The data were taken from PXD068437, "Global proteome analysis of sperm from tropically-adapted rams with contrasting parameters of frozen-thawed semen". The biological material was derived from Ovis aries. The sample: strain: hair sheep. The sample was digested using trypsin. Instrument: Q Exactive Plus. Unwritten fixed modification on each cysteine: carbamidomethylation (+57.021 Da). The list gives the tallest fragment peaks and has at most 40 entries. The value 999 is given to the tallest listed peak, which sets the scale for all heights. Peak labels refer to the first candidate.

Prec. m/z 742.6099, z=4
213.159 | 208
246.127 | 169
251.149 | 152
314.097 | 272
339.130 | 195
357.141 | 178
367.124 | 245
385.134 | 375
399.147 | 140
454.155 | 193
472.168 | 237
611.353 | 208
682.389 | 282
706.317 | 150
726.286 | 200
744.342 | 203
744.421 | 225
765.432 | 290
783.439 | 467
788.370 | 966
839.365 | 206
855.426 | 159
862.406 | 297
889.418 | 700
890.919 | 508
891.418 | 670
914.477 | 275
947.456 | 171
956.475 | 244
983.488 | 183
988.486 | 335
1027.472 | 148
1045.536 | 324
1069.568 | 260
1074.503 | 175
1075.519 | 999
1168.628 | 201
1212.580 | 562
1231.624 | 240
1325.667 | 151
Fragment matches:
| m/z | ion |
|---|---|
| 251.15 | int. LH |
| 399.15 | int. PEGD |
| 611.35 | b7 |
| 682.39 | b8 |
| 765.43 | b9-H2O |
| 783.44 | b9 |
| 788.37 | y7 |
| 862.41 | y16^2 |
| 889.42 | y8 |
| 890.92 | y17^2 |
| 891.42 | y17^2 13C |
| 914.48 | b10 |
| 947.46 | y18^2 |
| 988.49 | y9 |
| 1027.47 | y19^2 |
| 1074.50 | b11 |
| 1075.52 | y10 |
| 1212.58 | y11 |
| 1325.67 | y12 |
Candidates, best first:
1) ASGKPVAATMCIGPEGDLHSVTPGECAVR	0.90
PTMs: only the fixed ones
Molecular formula: C123H203N37O42S3
Calculated mass: 2966.4048 Da
Cleavages seen: 13 of 28
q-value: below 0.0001
Residues the ladder does not order: A1-A7, P14-D17, P23-R29